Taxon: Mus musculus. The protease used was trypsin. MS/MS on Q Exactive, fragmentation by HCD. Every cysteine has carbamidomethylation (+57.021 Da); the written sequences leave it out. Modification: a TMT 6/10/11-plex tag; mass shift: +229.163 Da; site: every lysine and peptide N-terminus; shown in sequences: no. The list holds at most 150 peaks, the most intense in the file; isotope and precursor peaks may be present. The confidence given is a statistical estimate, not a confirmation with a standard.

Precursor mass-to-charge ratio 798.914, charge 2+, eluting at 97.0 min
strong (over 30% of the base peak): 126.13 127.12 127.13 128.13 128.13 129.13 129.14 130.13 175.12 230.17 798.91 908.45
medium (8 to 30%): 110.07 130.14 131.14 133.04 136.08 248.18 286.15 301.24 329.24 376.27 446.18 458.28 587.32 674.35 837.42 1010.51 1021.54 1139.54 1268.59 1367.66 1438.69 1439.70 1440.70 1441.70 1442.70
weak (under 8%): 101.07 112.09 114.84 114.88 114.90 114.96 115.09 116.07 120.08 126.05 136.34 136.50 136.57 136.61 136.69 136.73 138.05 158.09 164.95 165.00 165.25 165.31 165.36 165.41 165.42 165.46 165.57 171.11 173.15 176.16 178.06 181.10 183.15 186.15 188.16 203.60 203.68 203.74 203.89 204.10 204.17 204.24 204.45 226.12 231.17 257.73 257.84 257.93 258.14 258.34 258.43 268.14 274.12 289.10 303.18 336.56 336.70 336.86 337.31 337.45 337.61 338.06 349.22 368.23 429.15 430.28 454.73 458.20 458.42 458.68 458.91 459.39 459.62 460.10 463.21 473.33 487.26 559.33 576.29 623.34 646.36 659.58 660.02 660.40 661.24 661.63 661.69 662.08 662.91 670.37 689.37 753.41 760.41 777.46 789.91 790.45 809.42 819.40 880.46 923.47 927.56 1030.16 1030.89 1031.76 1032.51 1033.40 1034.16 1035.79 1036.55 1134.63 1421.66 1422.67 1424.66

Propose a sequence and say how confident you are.
VEESYALLCQR 99%

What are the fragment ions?
| m/z | ion |
|---|---|
| 101.07 | imm. Q |
| 112.09 | imm. R-NH3 |
| 126.13 | reporter ion |
| 127.12 | reporter ion |
| 127.13 | reporter ion |
| 128.13 | reporter ion |
| 128.13 | reporter ion |
| 129.13 | reporter ion |
| 129.14 | reporter ion |
| 130.13 | reporter ion |
| 130.14 | reporter ion |
| 131.14 | reporter ion |
| 133.04 | imm. C(cam) |
| 136.08 | imm. Y |
| 158.09 | y1-NH3+ |
| 175.12 | y1+ |
| 230.17 | whole tag |
| 231.17 | whole tag 13C |
| 286.15 | y2-NH3+ |
| 301.24 | a1+ |
| 303.18 | y2+ |
| 329.24 | b1+ |
| 430.28 | a2+ |
| 446.18 | y3-NH3+ |
| 458.28 | b2+ |
| 463.21 | y3+ |
| 559.33 | a3+ |
| 576.29 | y4+ |
| 587.32 | b3+ |
| 646.36 | a4+ |
| 674.35 | b4+ |
| 689.37 | y5+ |
| 760.41 | y6+ |
| 789.91 | prec-H2O++ |
| 798.91 | prec++ |
| 809.42 | a5+ |
| 819.40 | b5-H2O+ |
| 837.42 | b5+ |
| 880.46 | a6+ |
| 908.45 | b6+ |
| 923.47 | y7+ |
| 1010.51 | y8+ |
| 1021.54 | b7+ |
| 1134.63 | b8+ |
| 1139.54 | y9+ |
| 1268.59 | y10+ |

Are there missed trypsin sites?
Missed cleavages: none.

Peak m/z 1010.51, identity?
m/z: 1010.51 | Ion: y8+ | Description: the last 8 residues (SYALLCQR), charge 1+

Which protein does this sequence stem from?
Rho guanine nucleotide exchange factor 12 (Arhgef12, Q8R4H2), residues 1519 to 1529.